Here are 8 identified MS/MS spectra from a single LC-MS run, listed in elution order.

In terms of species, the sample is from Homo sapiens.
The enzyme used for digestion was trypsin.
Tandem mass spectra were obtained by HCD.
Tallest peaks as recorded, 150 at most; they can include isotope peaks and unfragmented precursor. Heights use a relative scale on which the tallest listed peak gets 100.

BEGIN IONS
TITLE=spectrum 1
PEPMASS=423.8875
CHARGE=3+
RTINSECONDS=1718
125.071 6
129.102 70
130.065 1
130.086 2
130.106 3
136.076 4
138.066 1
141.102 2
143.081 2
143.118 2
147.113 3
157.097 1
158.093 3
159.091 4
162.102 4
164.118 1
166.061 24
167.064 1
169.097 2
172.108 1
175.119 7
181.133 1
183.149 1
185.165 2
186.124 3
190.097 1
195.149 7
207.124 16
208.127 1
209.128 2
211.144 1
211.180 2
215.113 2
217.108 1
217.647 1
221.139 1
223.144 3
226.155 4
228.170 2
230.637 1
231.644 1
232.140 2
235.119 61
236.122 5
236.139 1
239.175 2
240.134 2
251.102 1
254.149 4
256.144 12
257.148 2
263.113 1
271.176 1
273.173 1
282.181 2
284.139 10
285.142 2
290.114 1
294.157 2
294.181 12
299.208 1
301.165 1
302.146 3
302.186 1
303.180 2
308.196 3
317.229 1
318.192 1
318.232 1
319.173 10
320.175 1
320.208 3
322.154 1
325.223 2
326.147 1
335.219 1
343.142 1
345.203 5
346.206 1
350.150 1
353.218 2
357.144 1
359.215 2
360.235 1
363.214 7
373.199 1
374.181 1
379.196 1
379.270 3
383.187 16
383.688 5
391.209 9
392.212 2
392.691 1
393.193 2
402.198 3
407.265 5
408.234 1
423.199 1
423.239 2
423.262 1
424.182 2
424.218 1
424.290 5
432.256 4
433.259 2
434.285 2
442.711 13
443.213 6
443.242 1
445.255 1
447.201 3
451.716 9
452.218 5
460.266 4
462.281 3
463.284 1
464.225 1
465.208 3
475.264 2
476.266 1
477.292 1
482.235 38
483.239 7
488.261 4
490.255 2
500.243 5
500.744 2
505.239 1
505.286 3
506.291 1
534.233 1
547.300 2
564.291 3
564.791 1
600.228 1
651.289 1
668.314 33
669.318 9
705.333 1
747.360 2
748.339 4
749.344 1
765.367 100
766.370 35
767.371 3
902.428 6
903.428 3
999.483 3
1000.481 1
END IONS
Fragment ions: 136.076 imm(Y), 143.081 b1, 158.093 y1-NH3, 159.091 imm(W), 175.119 y1, 207.124 internal PH-CO, 208.127 internal PH-CO M+1, 215.113 y2-NH3, 226.155 internal KP, 232.140 y2, 235.119 internal PH, 236.122 internal PH M+1, 251.102 internal YS, 254.149 b2-NH3, 256.144 internal PW-CO, 257.148 internal PW-CO M+1, 271.176 b2, 284.139 internal PW, 285.142 internal PW M+1, 301.165 y3-H2O, 302.146 y3-NH3, 319.173 y3, 320.175 y3 M+1, 322.154 internal WY-CO, 326.147 y5-NH3^2, 350.150 internal WY, 363.214 internal KPH, 374.181 y6-H2O^2, 383.187 y6^2, 383.688 y6^2 M+1, 442.711 y7-H2O^2, 443.213 y7-H2O^2 M+1, 447.201 internal PWY, 451.716 y7^2, 452.218 y7^2 M+1, 460.266 internal KPHP, 464.225 y4-H2O, 465.208 y4-NH3, 477.292 a4, 482.235 y4, 483.239 y4 M+1, 488.261 b4-NH3, 500.243 y8^2, 500.744 y8^2 M+1, 505.286 b4, 506.291 b4 M+1, 534.233 internal PWYS, 564.291 y9^2, 564.791 y9^2 M+1, 651.289 y5-NH3, 668.314 y5, 669.318 y5 M+1, 747.360 y6-H2O, 748.339 y6-NH3, 749.344 y6-NH3 M+1, 765.367 y6, 766.370 y6 M+1, 767.371 y6 M+2, 902.428 y7, 903.428 y7 M+1, 999.483 y8, 1000.481 y8 M+1
Sequences that fit: {"(carb)-VKPHPWYSGR": 0.99}
Precursor error: -0.6 ppm
Share of listed intensity explained: 65%
Bond coverage: 9 of 9
Measured neutral mass: 1268.641 Da
Order taken from the database: none

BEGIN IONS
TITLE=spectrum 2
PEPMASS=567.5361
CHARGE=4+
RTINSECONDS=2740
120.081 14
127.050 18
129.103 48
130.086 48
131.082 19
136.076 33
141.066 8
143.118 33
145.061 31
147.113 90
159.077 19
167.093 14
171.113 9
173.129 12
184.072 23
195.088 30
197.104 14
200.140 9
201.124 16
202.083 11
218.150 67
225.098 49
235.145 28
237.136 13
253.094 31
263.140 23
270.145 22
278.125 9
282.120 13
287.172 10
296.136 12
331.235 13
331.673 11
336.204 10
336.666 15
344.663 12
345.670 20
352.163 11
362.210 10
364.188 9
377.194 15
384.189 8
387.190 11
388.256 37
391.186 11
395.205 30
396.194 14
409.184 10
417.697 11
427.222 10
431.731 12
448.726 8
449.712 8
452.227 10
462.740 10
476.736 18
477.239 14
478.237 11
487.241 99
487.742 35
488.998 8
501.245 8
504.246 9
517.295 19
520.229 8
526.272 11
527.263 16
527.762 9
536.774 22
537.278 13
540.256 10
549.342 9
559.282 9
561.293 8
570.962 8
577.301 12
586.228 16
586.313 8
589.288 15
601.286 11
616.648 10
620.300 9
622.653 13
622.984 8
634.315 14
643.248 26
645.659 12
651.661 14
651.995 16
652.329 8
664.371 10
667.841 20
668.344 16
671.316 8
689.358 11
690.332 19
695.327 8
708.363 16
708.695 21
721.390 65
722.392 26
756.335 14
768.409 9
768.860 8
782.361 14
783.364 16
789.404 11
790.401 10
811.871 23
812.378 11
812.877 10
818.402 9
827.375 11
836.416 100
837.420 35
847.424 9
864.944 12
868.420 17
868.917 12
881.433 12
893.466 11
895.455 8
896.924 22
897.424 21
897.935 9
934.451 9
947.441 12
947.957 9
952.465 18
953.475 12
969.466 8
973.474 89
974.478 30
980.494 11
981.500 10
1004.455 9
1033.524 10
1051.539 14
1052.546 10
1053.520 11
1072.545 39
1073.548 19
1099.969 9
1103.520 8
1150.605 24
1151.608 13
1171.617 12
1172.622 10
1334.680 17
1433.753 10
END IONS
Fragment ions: 120.081 imm(F), 129.103 y1-H2O, 130.086 y1-NH3, 136.076 imm(Y), 143.118 internal GI-CO, 145.061 b1, 147.113 y1, 167.093 internal HG-CO, 171.113 internal GI, 184.072 b2-H2O, 195.088 internal HG, 197.104 internal SH-CO, 200.140 y2-H2O, 201.124 y2-NH3, 202.083 b2, 218.150 y2, 225.098 internal SH, 235.145 internal VY-CO, 237.136 internal VH, 253.094 internal HD, 263.140 internal VY, 278.125 internal GHT-H2O, 282.120 internal SHG, 287.172 a3, 296.136 internal GHT, 331.235 y3, 336.204 internal VVH, 352.163 internal VHD, 362.210 internal VYV, 364.188 internal TVY, 384.189 b4-H2O, 388.256 y4, 395.205 internal GISH, 409.184 internal VHDG, 417.697 b8^2, 487.241 y9^2, 487.742 y9^2 M+1, 488.998 y18^4, 501.245 internal HTVY, 517.295 y5, 536.774 y10^2, 537.278 y10^2 M+1, 577.301 y11-H2O^2, 586.313 y11^2, 589.288 b11-H2O^2, 622.653 y17^3, 622.984 y17^3 M+1, 651.661 y18^3, 651.995 y18^3 M+1, 652.329 y18^3 M+2, 664.371 y6, 667.841 y12^2, 668.344 y12^2 M+1, 689.358 y19^3, 708.363 y20^3, 708.695 y20^3 M+1, 721.390 y7, 722.392 y7 M+1, 818.402 y8-H2O, 836.416 y8, 837.420 y8 M+1, 864.944 y16^2, 973.474 y9, 974.478 y9 M+1, 1033.524 y19^2, 1053.520 y20-NH3^2, 1072.545 y10, 1073.548 y10 M+1, 1171.617 y11, 1172.622 y11 M+1, 1334.680 y12, 1433.753 y13
Sequences that fit: {"(carb)-TGISHGHTVYVVHDGFEGLAK": 0.99}
Precursor error: +1.0 ppm
Share of listed intensity explained: 64%
Bond coverage: 18 of 20
Measured neutral mass: 2266.115 Da
Order taken from the database: G6-T8

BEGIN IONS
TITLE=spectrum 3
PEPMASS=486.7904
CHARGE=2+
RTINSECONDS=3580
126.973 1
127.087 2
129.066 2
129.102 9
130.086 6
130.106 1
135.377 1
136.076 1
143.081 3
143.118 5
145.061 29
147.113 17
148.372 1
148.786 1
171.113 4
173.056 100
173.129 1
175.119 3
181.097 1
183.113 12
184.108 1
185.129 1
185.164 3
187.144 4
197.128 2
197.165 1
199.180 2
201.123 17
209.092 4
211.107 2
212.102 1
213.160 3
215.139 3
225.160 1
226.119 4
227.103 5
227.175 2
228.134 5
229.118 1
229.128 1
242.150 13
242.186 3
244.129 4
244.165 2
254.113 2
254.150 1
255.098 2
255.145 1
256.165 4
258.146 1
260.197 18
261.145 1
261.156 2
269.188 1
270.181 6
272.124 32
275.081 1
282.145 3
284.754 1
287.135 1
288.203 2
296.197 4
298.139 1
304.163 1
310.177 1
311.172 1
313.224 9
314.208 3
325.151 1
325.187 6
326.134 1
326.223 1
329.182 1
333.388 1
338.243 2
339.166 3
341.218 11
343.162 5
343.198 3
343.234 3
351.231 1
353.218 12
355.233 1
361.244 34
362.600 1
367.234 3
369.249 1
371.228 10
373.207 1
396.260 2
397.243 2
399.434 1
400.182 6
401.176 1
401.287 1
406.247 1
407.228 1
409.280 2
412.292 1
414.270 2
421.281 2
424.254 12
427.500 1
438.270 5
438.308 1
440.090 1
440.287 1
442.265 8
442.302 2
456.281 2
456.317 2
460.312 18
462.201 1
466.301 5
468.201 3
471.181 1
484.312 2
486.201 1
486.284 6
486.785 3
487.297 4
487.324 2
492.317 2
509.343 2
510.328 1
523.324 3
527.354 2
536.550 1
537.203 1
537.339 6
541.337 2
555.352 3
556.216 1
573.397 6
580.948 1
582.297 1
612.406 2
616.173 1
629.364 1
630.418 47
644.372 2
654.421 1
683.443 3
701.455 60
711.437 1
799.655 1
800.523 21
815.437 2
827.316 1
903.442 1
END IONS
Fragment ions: 129.066 internal AG, 129.102 y1-H2O, 130.086 y1-NH3, 130.106 y1-H2O M+1, 143.118 internal VA-CO, 145.061 a1, 147.113 y1, 171.113 internal VA, 173.056 b1, 173.129 internal VT-CO, 183.113 internal VT-H2O, 185.164 internal LV-CO, 187.144 internal TL-CO, 197.128 internal TL-H2O, 201.123 internal VT, 213.160 internal LV, 215.139 internal TL, 228.134 internal VAG, 242.150 internal AGL, 242.186 y2-H2O, 244.129 a2, 254.113 b2-H2O, 260.197 y2, 270.181 internal GLV, 272.124 b2, 296.197 internal LVT-H2O, 314.208 internal LVT, 325.151 b3-H2O, 341.218 internal VAGL, 343.162 b3, 343.234 y3-H2O, 351.231 y7^2, 361.244 y3, 371.228 internal GLVT, 400.182 b4, 442.302 y4-H2O, 460.312 y4, 573.397 y5, 612.406 y6-H2O, 630.418 y6, 683.443 y7-H2O, 701.455 y7, 800.523 y8
Sequences that fit: {"(carb)-EVAGLVTLK": 0.99}
Precursor error: +1.1 ppm
Share of listed intensity explained: 71%
Bond coverage: 8 of 8
Measured neutral mass: 971.566 Da
Order taken from the database: none

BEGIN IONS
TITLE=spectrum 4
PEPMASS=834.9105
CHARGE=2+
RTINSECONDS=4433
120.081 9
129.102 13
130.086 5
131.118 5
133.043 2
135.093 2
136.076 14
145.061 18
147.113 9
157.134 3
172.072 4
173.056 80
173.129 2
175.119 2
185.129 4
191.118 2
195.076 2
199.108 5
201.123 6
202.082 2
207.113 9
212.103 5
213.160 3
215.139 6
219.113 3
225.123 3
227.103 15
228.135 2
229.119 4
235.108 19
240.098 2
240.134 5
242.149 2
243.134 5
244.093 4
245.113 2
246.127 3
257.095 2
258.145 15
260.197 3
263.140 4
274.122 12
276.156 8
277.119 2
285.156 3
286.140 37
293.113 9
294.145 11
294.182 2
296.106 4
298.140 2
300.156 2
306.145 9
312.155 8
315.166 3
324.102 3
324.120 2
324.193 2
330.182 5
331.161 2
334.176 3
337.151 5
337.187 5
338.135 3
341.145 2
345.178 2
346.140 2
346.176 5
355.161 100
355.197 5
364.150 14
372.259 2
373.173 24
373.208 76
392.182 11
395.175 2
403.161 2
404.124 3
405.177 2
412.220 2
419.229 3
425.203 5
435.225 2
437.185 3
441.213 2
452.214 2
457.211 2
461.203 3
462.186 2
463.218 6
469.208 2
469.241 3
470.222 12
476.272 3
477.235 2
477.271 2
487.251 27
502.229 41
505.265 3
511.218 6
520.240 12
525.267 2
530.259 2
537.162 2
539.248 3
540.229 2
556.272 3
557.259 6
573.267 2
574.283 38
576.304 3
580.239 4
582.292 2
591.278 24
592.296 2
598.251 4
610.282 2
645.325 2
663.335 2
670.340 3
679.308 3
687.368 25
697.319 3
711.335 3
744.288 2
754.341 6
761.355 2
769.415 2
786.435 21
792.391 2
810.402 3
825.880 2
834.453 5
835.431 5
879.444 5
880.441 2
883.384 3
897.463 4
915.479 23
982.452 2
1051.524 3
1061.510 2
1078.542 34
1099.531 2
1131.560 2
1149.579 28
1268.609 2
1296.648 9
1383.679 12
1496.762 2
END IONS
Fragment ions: 120.081 imm(F), 129.102 y1-H2O, 130.086 y1-NH3, 136.076 imm(Y), 145.061 a1, 147.113 y1, 173.056 b1, 173.129 internal IS-CO, 191.118 internal FA-CO, 199.108 internal PE-CO, 201.123 internal IS, 202.082 internal SN, 207.113 internal SF-CO, 212.103 internal NP, 213.160 internal VL, 219.113 internal FA, 227.103 internal PE, 229.119 internal EV, 235.108 internal SF, 258.145 a2, 276.156 y2, 286.140 b2, 293.113 internal YE, 306.145 internal SFA, 315.166 internal LSN, 341.145 internal NPE, 345.178 a3, 346.140 internal AYE-H2O, 355.161 b3-H2O, 355.197 y3-H2O, 364.150 internal AYE, 373.173 b3, 373.208 y3, 392.182 internal YEV, 412.220 internal LSNP, 419.229 internal ISFA, 463.218 internal AYEV, 469.208 internal SFAY, 469.241 y4-H2O, 470.222 y4-NH3, 487.251 y4, 502.229 b4-H2O, 505.265 internal YEVL, 511.218 internal FAYE, 520.240 b4, 556.272 y5-H2O, 557.259 y5-NH3, 573.267 b5-H2O, 574.283 y5, 591.278 b5, 670.340 y6-NH3, 687.368 y6, 754.341 b6, 769.415 y7-NH3, 786.435 y7, 883.384 b7, 897.463 y8-H2O, 915.479 y8, 982.452 b8, 1061.510 y9-NH3, 1078.542 y9, 1131.560 y10-H2O, 1149.579 y10, 1296.648 y11, 1383.679 y12, 1496.762 y13
Sequences that fit: {"(carb)-EISFAYEVLSNPEK": 0.99}
Precursor error: +1.3 ppm
Share of listed intensity explained: 78%
Bond coverage: 13 of 13
Measured neutral mass: 1667.806 Da
Order taken from the database: none

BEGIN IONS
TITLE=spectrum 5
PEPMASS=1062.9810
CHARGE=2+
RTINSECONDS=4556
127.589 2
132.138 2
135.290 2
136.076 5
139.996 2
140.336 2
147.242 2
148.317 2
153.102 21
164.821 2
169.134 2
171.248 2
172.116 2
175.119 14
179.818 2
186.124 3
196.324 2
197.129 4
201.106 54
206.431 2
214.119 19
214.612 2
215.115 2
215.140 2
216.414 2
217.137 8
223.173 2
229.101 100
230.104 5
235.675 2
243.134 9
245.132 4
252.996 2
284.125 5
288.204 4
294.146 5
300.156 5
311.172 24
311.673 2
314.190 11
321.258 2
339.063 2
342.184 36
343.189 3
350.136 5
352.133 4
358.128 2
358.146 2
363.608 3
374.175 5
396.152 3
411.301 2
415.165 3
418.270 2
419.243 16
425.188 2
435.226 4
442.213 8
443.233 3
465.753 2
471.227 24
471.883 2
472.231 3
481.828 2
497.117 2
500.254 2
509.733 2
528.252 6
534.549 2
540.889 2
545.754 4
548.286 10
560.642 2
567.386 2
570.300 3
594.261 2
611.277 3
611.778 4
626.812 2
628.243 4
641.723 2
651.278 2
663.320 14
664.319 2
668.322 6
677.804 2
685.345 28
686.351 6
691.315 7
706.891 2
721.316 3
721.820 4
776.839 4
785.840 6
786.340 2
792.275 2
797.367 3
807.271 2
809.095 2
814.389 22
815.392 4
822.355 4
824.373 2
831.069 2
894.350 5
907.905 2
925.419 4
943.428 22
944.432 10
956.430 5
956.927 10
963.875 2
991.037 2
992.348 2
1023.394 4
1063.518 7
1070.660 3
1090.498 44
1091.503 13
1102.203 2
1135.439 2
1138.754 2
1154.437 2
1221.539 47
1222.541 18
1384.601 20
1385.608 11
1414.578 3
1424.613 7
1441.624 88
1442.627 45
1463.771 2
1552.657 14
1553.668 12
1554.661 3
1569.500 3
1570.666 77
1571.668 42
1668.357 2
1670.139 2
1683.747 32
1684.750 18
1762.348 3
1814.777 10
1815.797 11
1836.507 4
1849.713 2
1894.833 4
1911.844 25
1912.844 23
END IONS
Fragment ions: 136.076 imm(Y), 169.134 internal VP-CO, 175.119 y1, 186.124 a2, 197.129 internal VP, 201.106 internal PM-CO, 214.119 b2, 215.140 internal IE-CO, 217.137 internal MI-CO, 229.101 internal PM, 230.104 internal PM M+1, 243.134 internal IE, 245.132 internal MI, 288.204 y2, 300.156 internal IEG, 311.172 b3, 342.184 internal PMI, 343.189 internal PMI M+1, 350.136 internal EGY, 352.133 internal GYM, 374.175 internal MIE, 396.152 internal EEH, 419.243 y3, 442.213 b4, 471.227 internal PMIE, 472.231 internal PMIE M+1, 528.252 internal PMIEG, 545.754 y8^2, 548.286 y4, 611.277 y9^2, 611.778 y9^2 M+1, 668.322 y5-NH3, 685.345 y5, 686.351 y5 M+1, 691.315 internal PMIEGY, 721.316 y11^2, 721.820 y11^2 M+1, 776.839 y12-H2O^2, 785.840 y12^2, 786.340 y12^2 M+1, 797.367 y6-NH3, 814.389 y6, 815.392 y6 M+1, 907.905 y14^2, 925.419 y7-H2O, 943.428 y7, 944.432 y7 M+1, 956.430 y15^2, 956.927 y15^2 M+1, 1090.498 y8, 1091.503 y8 M+1, 1221.539 y9, 1222.541 y9 M+1, 1384.601 y10, 1385.608 y10 M+1, 1441.624 y11, 1442.627 y11 M+1, 1552.657 y12-H2O, 1553.668 y12-H2O M+1, 1554.661 y12-H2O M+2, 1570.666 y12, 1571.668 y12 M+1, 1683.747 y13, 1684.750 y13 M+1, 1814.777 y14, 1894.833 y15-NH3, 1911.844 y15, 1912.844 y15 M+1
Sequences that fit: {"(carb)-AVPMIEGYMFEEHEMIR": 0.99}
Precursor error: -0.2 ppm
Share of listed intensity explained: 81%
Bond coverage: 15 of 16
Measured neutral mass: 2123.947 Da
Order taken from the database: A1-V2

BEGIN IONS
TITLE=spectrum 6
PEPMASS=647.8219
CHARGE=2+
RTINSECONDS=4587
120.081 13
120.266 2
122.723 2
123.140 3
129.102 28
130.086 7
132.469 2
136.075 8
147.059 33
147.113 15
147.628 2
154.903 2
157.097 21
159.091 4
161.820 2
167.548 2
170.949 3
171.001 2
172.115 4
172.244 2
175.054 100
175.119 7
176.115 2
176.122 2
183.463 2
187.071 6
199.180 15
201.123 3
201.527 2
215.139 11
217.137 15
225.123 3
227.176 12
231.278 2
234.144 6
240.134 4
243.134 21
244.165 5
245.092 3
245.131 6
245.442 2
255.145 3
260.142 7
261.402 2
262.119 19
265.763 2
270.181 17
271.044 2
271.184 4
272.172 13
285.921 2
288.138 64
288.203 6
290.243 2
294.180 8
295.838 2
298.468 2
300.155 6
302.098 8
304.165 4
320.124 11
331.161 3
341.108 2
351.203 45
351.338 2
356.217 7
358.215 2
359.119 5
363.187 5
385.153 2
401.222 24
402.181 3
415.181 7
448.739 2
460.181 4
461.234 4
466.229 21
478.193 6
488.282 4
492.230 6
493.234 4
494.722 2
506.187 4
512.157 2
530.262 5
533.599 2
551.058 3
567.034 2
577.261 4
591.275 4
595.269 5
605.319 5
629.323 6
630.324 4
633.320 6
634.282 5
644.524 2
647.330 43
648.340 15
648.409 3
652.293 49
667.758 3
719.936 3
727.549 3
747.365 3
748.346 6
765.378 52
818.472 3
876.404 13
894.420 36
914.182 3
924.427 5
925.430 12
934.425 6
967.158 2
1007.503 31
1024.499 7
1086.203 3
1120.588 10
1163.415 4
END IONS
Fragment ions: 120.081 imm(F), 129.102 y1-H2O, 130.086 y1-NH3, 147.059 a1, 147.113 y1, 175.054 b1, 187.071 internal GE, 199.180 internal IL-CO, 215.139 internal LE-CO, 225.123 internal LE-H2O, 227.176 internal IL, 243.134 internal LE, 260.142 a2, 288.138 b2, 294.180 y2, 300.155 internal ELG, 302.098 internal GED, 320.124 internal DGF, 351.203 y3, 356.217 internal ILE, 359.119 internal GEDG, 401.222 b3, 415.181 internal LGED, 466.229 y4, 530.262 b4, 577.261 y5-H2O, 595.269 y5, 634.282 y6-H2O, 652.293 y6, 747.365 y7-H2O, 748.346 y7-NH3, 765.378 y7, 876.404 y8-H2O, 894.420 y8, 1007.503 y9, 1120.588 y10
Sequences that fit: {"(carb)-MILELGEDGFK": 0.99}
Precursor error: +1.4 ppm
Share of listed intensity explained: 63%
Bond coverage: 10 of 10
Measured neutral mass: 1293.629 Da
Order taken from the database: none

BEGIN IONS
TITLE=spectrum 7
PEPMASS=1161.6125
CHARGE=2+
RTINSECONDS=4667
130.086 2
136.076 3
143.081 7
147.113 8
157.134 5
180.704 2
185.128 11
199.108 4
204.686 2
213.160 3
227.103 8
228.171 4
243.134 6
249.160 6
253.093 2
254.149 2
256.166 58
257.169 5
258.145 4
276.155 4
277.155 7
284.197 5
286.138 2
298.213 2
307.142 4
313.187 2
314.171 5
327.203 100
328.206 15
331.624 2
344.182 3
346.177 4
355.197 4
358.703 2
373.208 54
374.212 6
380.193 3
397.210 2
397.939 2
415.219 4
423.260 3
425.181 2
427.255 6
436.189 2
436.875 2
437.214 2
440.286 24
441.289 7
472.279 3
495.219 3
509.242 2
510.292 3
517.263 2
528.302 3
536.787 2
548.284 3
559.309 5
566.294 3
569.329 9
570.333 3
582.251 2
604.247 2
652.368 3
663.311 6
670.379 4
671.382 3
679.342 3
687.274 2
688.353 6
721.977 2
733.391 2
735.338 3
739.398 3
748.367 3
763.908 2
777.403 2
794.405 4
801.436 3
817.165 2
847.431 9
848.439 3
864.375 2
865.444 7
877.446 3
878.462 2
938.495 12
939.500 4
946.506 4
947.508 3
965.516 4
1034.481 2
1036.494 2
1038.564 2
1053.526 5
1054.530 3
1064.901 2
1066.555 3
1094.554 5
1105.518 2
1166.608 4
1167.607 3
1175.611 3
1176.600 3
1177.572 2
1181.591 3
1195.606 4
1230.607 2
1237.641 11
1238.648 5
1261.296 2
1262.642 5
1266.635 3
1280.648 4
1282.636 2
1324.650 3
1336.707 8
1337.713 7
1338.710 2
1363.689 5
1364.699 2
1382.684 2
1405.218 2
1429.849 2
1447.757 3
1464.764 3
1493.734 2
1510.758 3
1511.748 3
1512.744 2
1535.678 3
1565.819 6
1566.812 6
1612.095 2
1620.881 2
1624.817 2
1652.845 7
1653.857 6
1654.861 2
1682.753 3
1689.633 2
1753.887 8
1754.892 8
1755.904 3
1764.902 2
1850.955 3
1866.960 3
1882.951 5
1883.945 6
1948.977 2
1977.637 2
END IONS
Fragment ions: 130.086 y1-NH3, 143.081 b1, 147.113 y1, 157.134 internal IA-CO, 185.128 internal IA, 199.108 internal PE-CO, 227.103 internal PE, 228.171 a2, 243.134 internal LE, 253.093 internal DH, 256.166 b2, 257.169 b2 M+1, 258.145 y2-H2O, 276.155 y2, 284.197 internal VAL, 298.213 internal IAL, 314.171 internal ALE, 327.203 b3, 328.206 b3 M+1, 344.182 internal LET, 355.197 y3-H2O, 373.208 y3, 374.212 y3 M+1, 380.193 internal HLE, 415.219 internal ALET, 427.255 internal IALE, 437.214 internal ALDH, 440.286 b4, 441.289 b4 M+1, 472.279 y4, 495.219 internal DHLE, 559.309 y5, 569.329 b5, 570.333 b5 M+1, 652.368 b6-H2O, 670.379 b6, 671.382 b6 M+1, 688.353 y6, 739.398 b7-H2O, 801.436 y7, 877.446 y16^2, 938.495 y8, 939.500 y8 M+1, 1036.494 y9-NH3, 1053.526 y9, 1054.530 y9 M+1, 1166.608 y10, 1167.607 y10 M+1, 1237.641 y11, 1238.648 y11 M+1, 1336.707 y12, 1337.713 y12 M+1, 1338.710 y12 M+2, 1447.757 y13-NH3, 1464.764 y13, 1565.819 y14, 1566.812 y14 M+1, 1652.845 y15, 1653.857 y15 M+1, 1654.861 y15 M+2, 1753.887 y16, 1754.892 y16 M+1, 1755.904 y16 M+2, 1850.955 b17, 1882.951 y17, 1883.945 y17 M+1
Sequences that fit: {"(carb)-VIALETSTQVALDHLESVPEK": 0.99}
Precursor error: -0.4 ppm
Share of listed intensity explained: 71%
Bond coverage: 20 of 20
Measured neutral mass: 2321.210 Da
Order taken from the database: none

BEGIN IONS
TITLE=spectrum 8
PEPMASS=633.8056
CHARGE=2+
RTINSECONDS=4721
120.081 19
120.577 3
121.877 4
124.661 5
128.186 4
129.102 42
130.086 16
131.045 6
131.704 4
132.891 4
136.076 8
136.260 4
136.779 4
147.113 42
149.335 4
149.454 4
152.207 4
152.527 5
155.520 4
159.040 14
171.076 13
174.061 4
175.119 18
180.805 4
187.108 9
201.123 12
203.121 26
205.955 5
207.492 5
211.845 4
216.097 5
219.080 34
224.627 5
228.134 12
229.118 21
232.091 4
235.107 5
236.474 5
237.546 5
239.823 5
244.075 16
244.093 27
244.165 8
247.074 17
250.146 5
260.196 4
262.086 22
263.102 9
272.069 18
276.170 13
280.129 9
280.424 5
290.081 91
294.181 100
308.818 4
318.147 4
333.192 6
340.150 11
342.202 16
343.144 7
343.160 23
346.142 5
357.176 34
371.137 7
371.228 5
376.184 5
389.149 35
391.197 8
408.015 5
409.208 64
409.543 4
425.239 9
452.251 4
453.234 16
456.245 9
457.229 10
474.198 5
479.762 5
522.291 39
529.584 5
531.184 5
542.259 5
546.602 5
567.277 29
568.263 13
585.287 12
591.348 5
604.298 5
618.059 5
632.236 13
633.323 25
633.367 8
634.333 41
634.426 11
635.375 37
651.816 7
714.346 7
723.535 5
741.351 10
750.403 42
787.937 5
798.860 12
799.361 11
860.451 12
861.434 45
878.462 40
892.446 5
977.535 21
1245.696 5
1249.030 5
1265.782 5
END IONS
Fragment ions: 120.081 imm(F), 129.102 y1-H2O, 130.086 y1-NH3, 131.045 a1, 147.113 y1, 159.040 b1, 201.123 internal DL-CO, 216.097 internal QD-CO, 228.134 internal VQ, 229.118 internal DL, 235.107 internal DF-CO, 244.093 internal QD, 262.086 a2, 263.102 internal DF, 272.069 b2-H2O, 276.170 y2-H2O, 290.081 b2, 294.181 y2, 342.202 internal DLL, 343.160 internal VQD, 357.176 internal QDL, 371.137 b3-H2O, 376.184 internal LDF, 389.149 b3, 391.197 y3-H2O, 409.208 y3, 456.245 internal VQDL, 457.229 internal DLLD, 474.198 internal MVQD, 522.291 y4, 750.403 y6, 860.451 y7-H2O, 861.434 y7-NH3, 878.462 y7, 977.535 y8
Sequences that fit: {"(carb)-DMVQDLLDFK": 0.99}
Precursor error: +0.4 ppm
Share of listed intensity explained: 58%
Bond coverage: 8 of 9
Measured neutral mass: 1265.597 Da
Order taken from the database: D5-L6